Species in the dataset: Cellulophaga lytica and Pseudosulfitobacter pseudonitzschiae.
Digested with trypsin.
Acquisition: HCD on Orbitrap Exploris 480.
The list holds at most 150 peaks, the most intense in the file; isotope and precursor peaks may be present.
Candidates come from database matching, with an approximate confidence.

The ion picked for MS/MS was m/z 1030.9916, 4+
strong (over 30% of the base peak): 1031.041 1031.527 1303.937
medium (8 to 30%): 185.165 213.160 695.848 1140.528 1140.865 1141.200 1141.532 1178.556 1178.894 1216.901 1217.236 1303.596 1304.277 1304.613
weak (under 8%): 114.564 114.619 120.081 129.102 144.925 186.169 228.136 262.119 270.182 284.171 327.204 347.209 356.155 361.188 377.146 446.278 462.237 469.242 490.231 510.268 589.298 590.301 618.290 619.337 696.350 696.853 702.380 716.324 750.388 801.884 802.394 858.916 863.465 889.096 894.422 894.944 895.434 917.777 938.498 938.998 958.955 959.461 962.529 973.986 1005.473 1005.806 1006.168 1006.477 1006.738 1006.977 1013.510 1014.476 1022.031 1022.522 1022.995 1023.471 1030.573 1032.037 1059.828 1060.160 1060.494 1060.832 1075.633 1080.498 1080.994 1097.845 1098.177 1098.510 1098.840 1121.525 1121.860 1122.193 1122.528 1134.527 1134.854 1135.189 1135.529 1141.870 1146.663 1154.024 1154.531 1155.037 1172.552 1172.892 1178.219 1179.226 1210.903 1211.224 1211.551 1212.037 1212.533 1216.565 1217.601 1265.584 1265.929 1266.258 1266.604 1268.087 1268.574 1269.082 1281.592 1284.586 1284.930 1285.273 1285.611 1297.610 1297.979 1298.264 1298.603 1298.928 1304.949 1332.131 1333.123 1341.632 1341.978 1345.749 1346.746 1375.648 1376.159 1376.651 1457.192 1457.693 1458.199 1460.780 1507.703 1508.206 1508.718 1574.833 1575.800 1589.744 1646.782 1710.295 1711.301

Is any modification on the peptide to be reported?
Negative.

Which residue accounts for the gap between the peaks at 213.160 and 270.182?
The spacing comes out at 57.022. That corresponds to glycine (G), residue mass 57.021.

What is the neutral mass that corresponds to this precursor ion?
4119.937 Da, where the mass equals 4 times (m/z − 1.00728).

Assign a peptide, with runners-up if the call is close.
1) VLGGFDLGANYTYSKLDFDQEANPDFRTNFNTPEHK (0.99)

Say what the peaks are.
1303.94 (y34+++ isotope) | 1304.28 (y34+++ 2nd isotope) | 1140.87 (y29+++ isotope) | 185.17 (a2+) | 1141.20 (y29+++ 2nd isotope) | 1140.53 (y29+++) | 1304.61 (y34+++ 3rd isotope) | 1303.60 (y34+++) | 1178.56 (y30+++ isotope) | 1216.90 (y31+++ isotope) | 213.16 (b2+) | 1217.24 (y31+++ 2nd isotope) | 1178.89 (y30+++ 2nd isotope) | 1141.53 (y29+++ 3rd isotope) | 695.85 (y11++) | 1098.51 (y27+++ 2nd isotope) | 1098.18 (y27+++ isotope) | 1023.00 (y17++) | 1121.86 (y28+++ isotope) | 696.35 (y11++ isotope) | 1216.57 (y31+++) | 1178.22 (y30+++) | 1211.55 (y20++) | 1097.85 (y27+++) | 1154.53 (y19++ isotope) | 377.15 (internal GGFD) | 1154.02 (y19++) | 1284.93 (y33+++ isotope) | 1268.09 (y21++) | 1376.16 (y23++ isotope) | 801.88 (y13++) | 1285.27 (y33+++ 2nd isotope) | 1265.93 (y32+++ isotope) | 510.27 (y4+) | 1122.19 (y28+++ 2nd isotope) | 284.17 (y2+) | 1179.23 (y30+++ 3rd isotope) | 894.42 (y15++) | 120.08 (Imm-F) | 1060.16 (y26+++ isotope) | 1376.65 (y23++ 2nd isotope) | 1121.53 (y28+++) | 1375.65 (y23++) | 1508.72 (y25++ 2nd isotope) | 1457.69 (y24++ isotope) | 1005.81 (y25+++ isotope) | 1508.21 (y25++ isotope) | 589.30 (b6+) | 1266.26 (y32+++ 2nd isotope) | 1457.19 (y24++) | 1060.49 (y26+++ 2nd isotope) | 1265.58 (y32+++) | 1155.04 (y19++ 2nd isotope) | 270.18 (b3+) | 1098.84 (y27+++ 3rd isotope) | 1122.53 (y28+++ 3rd isotope) | 1014.48 (y17-NH3++) | 1059.83 (y26+++) | 1507.70 (y25++) | 1080.99 (y18++ isotope) | 327.20 (b4+) | 129.10 (y1-H2O+) | 1080.50 (y18++) | 958.96 (y16++) | 186.17 (a2+ isotope) | 1284.59 (y33+++) | 858.92 (y14++) | 696.85 (y11++ 2nd isotope) | 1710.30 (y29++) | 959.46 (y16++ isotope) | 1332.13 (y22++) | 1458.20 (y24++ 2nd isotope) | 1060.83 (y26+++ 3rd isotope) | 262.12 (internal NF) | 228.14 (internal LGG) | 1005.47 (y25+++) | 590.30 (b6+ isotope) | 1285.61 (y33+++ 3rd isotope) | 702.38 (b7+)

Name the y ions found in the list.
y2, y4, y11, y13, y14, y15, y16, y17, y18, y19, y20, y21, y22, y23, y24, y25, y26, y27, y28, y29, y30, y31, y32, y33 and y34.

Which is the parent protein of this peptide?
TonB-dependent receptor (Celly_1047, F0RES1, Cellulophaga lytica), residues 807 to 842.

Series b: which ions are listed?
b2, b3, b4, b6 and b7.